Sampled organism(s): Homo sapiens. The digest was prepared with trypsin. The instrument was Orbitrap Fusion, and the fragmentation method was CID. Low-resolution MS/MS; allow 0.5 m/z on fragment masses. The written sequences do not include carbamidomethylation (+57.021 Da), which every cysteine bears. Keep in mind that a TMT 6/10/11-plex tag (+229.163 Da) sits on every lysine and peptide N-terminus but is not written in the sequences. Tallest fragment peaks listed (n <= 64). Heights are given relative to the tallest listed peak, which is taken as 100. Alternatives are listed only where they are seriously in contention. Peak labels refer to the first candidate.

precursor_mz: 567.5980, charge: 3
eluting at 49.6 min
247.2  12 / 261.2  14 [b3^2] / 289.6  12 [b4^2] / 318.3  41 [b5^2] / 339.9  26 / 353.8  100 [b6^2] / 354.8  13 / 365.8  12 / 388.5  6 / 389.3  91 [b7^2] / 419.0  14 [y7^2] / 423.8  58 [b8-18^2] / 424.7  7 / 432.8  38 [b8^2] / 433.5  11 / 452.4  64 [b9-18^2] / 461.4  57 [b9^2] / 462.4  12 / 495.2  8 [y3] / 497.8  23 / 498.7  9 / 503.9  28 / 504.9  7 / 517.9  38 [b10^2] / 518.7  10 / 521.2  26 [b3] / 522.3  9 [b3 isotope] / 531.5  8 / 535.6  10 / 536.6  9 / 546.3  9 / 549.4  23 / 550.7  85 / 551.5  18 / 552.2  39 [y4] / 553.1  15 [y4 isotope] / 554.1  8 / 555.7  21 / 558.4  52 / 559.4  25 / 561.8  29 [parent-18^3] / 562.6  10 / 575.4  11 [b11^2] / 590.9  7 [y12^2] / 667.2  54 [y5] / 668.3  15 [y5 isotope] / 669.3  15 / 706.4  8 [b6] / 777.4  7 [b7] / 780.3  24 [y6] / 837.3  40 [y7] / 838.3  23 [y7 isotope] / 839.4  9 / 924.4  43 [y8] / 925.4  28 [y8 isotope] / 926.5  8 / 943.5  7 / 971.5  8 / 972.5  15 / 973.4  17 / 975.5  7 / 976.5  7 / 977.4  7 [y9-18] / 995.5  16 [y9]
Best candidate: GPHGGAASGLN(+0.98)GCCR, 98%
Mass error: +0.0 ppm
Matched intensity: 63%
Bond coverage: 10 of 14
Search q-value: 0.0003
Protein match: Cancer/testis antigen 1 (CTAG1A, P78358)
Species: Homo sapiens
Precursor neutral mass: 1699.772 Da
Residues whose order the peaks leave open: G1-H3, C13-R15